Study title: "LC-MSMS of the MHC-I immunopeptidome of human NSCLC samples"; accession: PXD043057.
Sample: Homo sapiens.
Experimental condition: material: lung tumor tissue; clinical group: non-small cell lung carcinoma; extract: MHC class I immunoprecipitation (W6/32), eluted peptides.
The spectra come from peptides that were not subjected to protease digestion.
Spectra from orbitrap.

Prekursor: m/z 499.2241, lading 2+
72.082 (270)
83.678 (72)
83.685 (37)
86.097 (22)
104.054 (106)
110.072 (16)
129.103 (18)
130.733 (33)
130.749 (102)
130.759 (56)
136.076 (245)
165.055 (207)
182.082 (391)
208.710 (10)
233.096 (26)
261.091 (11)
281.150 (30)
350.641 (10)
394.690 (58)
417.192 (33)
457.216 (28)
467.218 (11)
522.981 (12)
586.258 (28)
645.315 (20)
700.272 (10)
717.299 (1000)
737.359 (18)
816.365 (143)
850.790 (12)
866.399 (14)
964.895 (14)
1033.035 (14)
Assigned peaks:
  182.082 y(1)
  281.150 y(2)
  737.359 y(6)
  866.399 y(7)
  261.091 b(2)
  417.192 b(3)
  717.299 b(6)
  816.365 b(7)
  700.272 b(6)-NH3
  350.641 b(6)-NH3++
  233.096 a(2)
  457.216 internal RQGD
  72.082 immonium V
  104.054 immonium M
  136.076 immonium Y
Candidate: MERQGDVY (99%)
Mods: none
Molecular formula: C41H64N12O15S
Calculated mass: 996.4335 Da
Precursor error: +0.2 ppm
Protein match: Double-stranded RNA-specific adenosine deaminase (ADAR, P55265)
Order not shown by the fragments: Q4-D6